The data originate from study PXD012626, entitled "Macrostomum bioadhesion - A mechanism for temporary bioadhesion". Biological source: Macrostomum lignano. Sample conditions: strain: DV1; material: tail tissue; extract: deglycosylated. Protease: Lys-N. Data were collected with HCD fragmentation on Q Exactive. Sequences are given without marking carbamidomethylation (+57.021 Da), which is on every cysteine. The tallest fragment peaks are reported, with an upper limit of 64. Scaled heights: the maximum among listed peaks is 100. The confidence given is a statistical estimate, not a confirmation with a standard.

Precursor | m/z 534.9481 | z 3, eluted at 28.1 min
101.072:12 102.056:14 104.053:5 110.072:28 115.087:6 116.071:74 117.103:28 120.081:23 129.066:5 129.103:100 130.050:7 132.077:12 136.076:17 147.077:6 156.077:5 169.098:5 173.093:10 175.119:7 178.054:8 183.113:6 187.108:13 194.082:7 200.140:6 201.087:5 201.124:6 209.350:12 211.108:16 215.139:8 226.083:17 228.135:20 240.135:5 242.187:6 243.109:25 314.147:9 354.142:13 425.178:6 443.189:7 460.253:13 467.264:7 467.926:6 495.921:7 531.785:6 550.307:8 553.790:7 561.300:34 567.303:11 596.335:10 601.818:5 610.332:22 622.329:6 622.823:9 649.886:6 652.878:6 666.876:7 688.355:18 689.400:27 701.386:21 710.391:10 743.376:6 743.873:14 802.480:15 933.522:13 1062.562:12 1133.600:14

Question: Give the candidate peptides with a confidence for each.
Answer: {"VQNQAEMIKTGRLD": 0.99}

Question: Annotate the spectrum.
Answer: imm. Q at 101.072, imm. E at 102.056, imm. M at 104.053, a2 at 200.140, b2-NH3 at 211.108, b2 at 228.135, int(NQA) at 314.147, int(NQAE) at 443.189, y4 at 460.253, y8^2 at 467.264, y9^2 at 531.785, y5 at 561.300, y10^2 at 567.303, y11-H2O^2 at 622.329, y11-NH3^2 at 622.823, y12^2 at 688.355, y6 at 689.400, y13-H2O^2 at 743.376, y13-NH3^2 at 743.873, y7 at 802.480, y8 at 933.522, y9 at 1062.562, y10 at 1133.600

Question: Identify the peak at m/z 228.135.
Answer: The ion b2 gives the peak at m/z 228.135; it corresponds to the first 2 residues (VQ), charge 1+.